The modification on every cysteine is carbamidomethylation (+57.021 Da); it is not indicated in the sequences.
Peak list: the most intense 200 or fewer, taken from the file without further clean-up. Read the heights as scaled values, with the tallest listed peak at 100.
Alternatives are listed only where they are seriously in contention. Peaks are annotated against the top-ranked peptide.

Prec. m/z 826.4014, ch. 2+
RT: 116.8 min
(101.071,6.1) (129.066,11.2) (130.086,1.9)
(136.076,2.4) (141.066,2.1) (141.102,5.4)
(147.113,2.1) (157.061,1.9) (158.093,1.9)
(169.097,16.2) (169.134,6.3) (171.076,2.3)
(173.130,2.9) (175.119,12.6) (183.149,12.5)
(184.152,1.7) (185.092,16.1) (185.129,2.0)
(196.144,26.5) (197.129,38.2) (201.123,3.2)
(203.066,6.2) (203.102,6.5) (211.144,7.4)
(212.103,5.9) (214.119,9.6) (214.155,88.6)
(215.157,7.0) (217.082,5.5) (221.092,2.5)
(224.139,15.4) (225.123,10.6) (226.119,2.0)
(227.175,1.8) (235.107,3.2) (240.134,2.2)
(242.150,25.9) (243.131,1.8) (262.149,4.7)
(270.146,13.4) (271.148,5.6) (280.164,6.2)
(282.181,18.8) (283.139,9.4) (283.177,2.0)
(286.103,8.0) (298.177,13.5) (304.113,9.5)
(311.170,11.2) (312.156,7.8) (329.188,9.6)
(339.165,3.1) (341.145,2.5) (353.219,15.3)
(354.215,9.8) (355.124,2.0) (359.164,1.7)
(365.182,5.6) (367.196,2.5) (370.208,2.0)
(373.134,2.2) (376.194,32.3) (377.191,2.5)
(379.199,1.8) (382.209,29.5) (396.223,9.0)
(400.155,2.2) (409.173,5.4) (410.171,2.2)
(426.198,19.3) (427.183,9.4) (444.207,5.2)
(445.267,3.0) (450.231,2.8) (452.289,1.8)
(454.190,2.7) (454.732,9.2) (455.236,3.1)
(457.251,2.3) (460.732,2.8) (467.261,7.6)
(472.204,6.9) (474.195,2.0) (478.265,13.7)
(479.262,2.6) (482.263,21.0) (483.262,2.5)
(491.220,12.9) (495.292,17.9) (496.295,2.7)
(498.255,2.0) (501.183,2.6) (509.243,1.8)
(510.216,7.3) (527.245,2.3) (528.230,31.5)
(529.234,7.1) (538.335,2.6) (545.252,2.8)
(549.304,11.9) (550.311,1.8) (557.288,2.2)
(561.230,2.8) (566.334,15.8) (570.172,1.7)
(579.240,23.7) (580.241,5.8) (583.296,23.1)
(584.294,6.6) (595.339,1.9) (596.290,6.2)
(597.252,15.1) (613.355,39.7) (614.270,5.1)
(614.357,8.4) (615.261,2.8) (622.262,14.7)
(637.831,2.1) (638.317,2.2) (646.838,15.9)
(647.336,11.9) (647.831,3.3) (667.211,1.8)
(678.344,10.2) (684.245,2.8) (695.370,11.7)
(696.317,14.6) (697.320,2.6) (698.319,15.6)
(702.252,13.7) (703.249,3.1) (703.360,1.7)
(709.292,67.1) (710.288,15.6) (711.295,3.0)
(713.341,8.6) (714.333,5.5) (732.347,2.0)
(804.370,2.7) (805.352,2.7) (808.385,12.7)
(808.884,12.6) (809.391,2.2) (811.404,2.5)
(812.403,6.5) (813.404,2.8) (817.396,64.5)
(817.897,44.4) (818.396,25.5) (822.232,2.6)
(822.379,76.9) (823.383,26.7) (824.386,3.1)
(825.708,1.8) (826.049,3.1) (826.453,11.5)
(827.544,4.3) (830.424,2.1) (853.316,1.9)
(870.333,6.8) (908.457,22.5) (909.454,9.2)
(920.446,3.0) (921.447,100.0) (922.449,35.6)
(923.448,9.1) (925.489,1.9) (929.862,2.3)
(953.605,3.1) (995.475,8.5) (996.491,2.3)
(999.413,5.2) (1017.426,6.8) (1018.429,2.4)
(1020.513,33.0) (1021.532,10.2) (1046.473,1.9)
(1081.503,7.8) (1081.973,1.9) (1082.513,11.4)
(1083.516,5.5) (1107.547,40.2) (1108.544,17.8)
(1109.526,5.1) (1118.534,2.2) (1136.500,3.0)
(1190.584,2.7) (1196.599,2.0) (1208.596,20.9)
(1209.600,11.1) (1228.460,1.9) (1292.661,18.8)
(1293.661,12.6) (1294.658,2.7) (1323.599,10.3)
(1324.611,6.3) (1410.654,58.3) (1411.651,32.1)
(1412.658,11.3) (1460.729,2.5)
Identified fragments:
y1 175.119
y2 262.149
y3 376.194
y4 491.220
y5 622.262
y6 709.292
y7 822.379
y8 921.447
y9 1020.513
y10 1107.547
y11 1208.596
y13 1410.654
b2 242.150
b4 444.207
b5 545.252
b8 830.424
y1-NH3 158.093
y3-NH3 359.164
y4-NH3 474.195
y7-H2O 804.370
y7-NH3 805.352
y11-H2O 1190.584
y11-NH3²⁺ 596.290
b2-H2O 224.139
b2-NH3 225.123
b3-H2O 311.170
b3-NH3 312.156
b4-H2O 426.198
b4-NH3 427.183
b5-H2O 527.245
b5-NH3 528.230
b6-H2O 614.270
b6-NH3 615.261
b7-H2O 713.341
b7-NH3 714.333
b9-H2O 925.489
a1 101.071
a2 214.155
p-H2O²⁺ 817.396
int. IS-CO 173.130
int. IS 201.123
int. SD 203.066
int. DT 217.082
int. SDT-H2O 286.103
int. SDT 304.113
a2 isotope 215.157
b5-NH3 isotope 529.234
p-H2O²⁺ isotope 817.897
p-H2O²⁺ 2nd isotope 818.396
y7 isotope 823.383
y7 2nd isotope 824.386
y8 isotope 922.449
y8 2nd isotope 923.448
y10 isotope 1108.544
y11 isotope 1209.600
y13 isotope 1411.651
y13 2nd isotope 1412.658
Candidate peptides:
1. QISDTSVVLSMDNSR | secure, 99%
Mods: none; Elemental formula: C66H114N20O27S; Calculated mass: 1650.7883 Da; Precursor error: -0.0 ppm

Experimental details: The biological material was derived from Homo sapiens. Sample details: material: colorectal tissue, microdissected cells (FFPE); clinical group: normal mucosa. The fragmentation method was HCD.